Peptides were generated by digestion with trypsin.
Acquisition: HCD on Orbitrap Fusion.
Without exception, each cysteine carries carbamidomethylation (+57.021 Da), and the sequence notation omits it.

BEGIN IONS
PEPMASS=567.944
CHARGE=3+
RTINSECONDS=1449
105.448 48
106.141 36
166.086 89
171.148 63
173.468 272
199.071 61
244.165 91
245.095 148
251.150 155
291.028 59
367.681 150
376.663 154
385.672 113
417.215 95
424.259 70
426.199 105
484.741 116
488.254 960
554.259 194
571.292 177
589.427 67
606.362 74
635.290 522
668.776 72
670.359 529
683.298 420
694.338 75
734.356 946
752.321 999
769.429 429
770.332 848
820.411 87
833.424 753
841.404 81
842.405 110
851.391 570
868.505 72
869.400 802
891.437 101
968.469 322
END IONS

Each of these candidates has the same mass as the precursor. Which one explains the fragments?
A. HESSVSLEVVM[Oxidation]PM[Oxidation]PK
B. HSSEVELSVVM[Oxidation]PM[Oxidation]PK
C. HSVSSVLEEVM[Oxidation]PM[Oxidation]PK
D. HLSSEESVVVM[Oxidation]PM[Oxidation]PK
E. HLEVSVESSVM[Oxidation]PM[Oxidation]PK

D. The counts of b and y ions that match are 10 for A, 10 for B, 7 for C, 15 for D and 8 for E.

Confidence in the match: 99%
Labelled peaks: y2 = 244.165 | internal M[Oxidation]P = 245.095 | b2 = 251.150 | y6^2 = 367.681 | b7-H2O^2 = 376.663 | b7^2 = 385.672 | y7^2 = 417.215 | y4-CH4SO = 424.259 | b8-H2O^2 = 426.199 | b9^2 = 484.741 | y4 = 488.254 | b5 = 554.259 | y5-CH4SO = 571.292 | y5 = 635.290 | y6-CH4SO = 670.359 | b6 = 683.298 | y6 = 734.356 | b7-H2O = 752.321 | y7-CH4SO = 769.429 | b7 = 770.332 | y7 = 833.424 | a8 = 841.404 | b8-H2O = 851.391 | b8 = 869.400 | b9 = 968.469